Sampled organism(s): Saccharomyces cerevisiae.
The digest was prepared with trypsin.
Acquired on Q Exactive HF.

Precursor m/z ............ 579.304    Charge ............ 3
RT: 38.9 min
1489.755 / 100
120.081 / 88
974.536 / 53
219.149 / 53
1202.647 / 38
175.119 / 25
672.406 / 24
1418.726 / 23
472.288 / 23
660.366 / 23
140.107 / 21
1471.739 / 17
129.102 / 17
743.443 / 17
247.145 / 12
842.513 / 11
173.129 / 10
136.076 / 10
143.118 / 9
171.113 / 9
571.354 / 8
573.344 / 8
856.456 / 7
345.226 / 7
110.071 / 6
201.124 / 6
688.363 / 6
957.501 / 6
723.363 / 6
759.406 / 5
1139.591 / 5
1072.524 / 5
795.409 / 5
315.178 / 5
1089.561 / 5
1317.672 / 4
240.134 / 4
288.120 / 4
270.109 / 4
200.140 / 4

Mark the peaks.
y14	1489.755
imm(F)	120.081
y9	974.536
a2	219.149
y11	1202.647
y1	175.119
y13	1418.726
y6	660.366
y14-H2O	1471.739
b2	247.145
int. TV-CO	173.129
int. VA-CO	143.118
int. VA	171.113
y8-NH3	856.456
int. TV	201.124
y9-NH3	957.501
y10-NH3	1072.524
int. TGR	315.178
y10	1089.561
y12	1317.672
int. ATD	288.120
int. ATD-H2O	270.109

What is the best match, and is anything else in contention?
FVATDLDTGRPSTTVR (99%)

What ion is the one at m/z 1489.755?
For m/z 1489.755, the assignment is y14: the last 14 residues (ATDLDTGRPSTTVR), charge 1+.